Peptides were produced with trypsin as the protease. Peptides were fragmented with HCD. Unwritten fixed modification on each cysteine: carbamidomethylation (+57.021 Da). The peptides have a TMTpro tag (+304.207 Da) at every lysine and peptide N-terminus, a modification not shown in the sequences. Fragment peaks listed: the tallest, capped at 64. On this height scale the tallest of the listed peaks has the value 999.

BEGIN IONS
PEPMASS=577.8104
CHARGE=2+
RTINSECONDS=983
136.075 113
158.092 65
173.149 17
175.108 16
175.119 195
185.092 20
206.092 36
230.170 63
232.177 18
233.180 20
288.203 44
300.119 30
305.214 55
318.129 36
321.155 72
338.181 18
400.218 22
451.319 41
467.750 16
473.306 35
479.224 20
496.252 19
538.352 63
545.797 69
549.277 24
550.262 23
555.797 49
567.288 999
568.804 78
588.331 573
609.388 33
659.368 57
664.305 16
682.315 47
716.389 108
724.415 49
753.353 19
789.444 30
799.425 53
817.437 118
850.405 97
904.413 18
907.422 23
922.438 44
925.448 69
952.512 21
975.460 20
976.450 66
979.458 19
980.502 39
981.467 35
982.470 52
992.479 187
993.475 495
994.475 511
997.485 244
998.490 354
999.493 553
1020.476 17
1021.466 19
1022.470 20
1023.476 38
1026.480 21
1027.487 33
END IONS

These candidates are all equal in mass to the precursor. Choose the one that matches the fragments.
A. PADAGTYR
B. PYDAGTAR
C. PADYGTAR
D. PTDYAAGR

PADAGTYR, listed as A.

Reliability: 99%
Fragment matches: 175.119 = y1 +R; 338.181 = y2 +Y; 496.252 = y4 +GT; 567.288 = y5 +A; 682.315 = y6 +D; 753.353 = y7 +A; 473.306 = b2 +PA; 588.331 = b3 +D; 659.368 = b4 +A; 716.389 = b5 +G; 817.437 = b6 +T; 980.502 = b7 +Y; 158.092 = y1-NH3; 321.155 = y2-NH3; 479.224 = y4-NH3; 549.277 = y5-H2O; 550.262 = y5-NH3; 664.305 = y6-H2O; 799.425 = b6-H2O; 789.444 = a6; 568.804 = p-H2O 2+; 136.075 = immonium Y; 305.214 = intact tag